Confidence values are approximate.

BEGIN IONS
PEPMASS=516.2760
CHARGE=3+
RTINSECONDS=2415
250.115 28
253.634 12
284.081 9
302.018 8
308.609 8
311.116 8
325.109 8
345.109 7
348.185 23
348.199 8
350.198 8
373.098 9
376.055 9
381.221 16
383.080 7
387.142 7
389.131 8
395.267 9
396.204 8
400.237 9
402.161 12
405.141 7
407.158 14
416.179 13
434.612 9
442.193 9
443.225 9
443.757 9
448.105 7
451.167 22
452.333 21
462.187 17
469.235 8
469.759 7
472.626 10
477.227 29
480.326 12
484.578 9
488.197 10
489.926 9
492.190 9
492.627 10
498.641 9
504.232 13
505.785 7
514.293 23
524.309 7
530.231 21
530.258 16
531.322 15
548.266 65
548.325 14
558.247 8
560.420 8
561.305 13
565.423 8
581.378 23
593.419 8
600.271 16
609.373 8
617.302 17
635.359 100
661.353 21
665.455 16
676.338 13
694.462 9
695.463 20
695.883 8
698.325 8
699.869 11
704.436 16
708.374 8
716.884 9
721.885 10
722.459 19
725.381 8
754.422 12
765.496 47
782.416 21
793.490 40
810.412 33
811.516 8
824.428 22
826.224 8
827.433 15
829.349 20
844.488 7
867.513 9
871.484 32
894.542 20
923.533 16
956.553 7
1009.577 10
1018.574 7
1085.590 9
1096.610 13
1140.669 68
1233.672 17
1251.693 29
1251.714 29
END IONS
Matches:
  NYELRPIIAENSK, 99%
Chemical formula: C68H111N19O22
Theoretical neutral mass: 1545.8151 Da
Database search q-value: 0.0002
Neutral mass: 1545.806 Da
Interpreted peaks: 250.12 a(2), 348.19 y(3), 402.16 internal AENS, 407.16 b(3), 477.23 y(4), 480.33 internal LRPI, 505.79 y(9)-17^2+, 514.29 y(9)^2+, 524.31 internal PIIAE, 530.26 y(5)-18, 548.27 y(5), 635.36 y(11)^2+, 661.35 y(6), 676.34 b(5), 708.37 y(12)-17^2+, 716.88 y(12)^2+, 871.48 y(8), 1009.58 y(9)-18, 1140.67 y(10), 1251.71 y(11)-18

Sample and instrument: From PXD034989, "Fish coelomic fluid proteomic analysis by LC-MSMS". For digestion, trypsin was used. The measurements were made on timsTOF Pro.